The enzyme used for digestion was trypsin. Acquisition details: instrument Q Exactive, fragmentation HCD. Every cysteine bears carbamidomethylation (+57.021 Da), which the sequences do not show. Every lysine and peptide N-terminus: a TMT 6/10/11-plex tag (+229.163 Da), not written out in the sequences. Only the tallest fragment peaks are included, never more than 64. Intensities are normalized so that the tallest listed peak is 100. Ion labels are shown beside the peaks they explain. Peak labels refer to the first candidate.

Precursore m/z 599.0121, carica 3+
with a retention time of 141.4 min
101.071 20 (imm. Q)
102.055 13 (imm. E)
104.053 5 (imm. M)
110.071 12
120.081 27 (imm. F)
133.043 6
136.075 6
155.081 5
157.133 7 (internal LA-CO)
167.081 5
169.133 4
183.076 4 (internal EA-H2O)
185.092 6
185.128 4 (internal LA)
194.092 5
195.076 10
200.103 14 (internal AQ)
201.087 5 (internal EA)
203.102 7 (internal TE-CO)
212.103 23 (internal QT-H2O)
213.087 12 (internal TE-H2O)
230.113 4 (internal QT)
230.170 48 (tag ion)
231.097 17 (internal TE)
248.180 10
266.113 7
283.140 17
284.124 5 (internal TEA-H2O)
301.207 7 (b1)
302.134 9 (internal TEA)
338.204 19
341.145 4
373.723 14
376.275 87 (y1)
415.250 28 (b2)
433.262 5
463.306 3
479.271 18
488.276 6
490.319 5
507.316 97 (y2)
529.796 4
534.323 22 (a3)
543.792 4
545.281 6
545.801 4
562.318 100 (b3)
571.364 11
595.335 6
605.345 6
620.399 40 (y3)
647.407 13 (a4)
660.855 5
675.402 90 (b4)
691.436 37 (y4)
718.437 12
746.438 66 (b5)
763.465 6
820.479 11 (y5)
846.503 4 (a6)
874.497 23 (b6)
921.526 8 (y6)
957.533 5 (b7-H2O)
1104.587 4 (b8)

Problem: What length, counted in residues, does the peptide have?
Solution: 12 residues in total.

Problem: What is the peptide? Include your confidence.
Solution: ANFLAQTEALMK, probability 99%

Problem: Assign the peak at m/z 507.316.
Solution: You are looking at y2 at m/z 507.316, which corresponds to the last 2 residues (MK), charge 1+.

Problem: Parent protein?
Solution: Glucose-6-phosphate isomerase (Gpi, P06745), residues 427 to 438; the same sequence is also encoded elsewhere (other genes: 1).

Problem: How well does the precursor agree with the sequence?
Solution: The m/z calculates to 599.0111, so the error is +1.6 ppm.

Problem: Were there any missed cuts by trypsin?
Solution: None.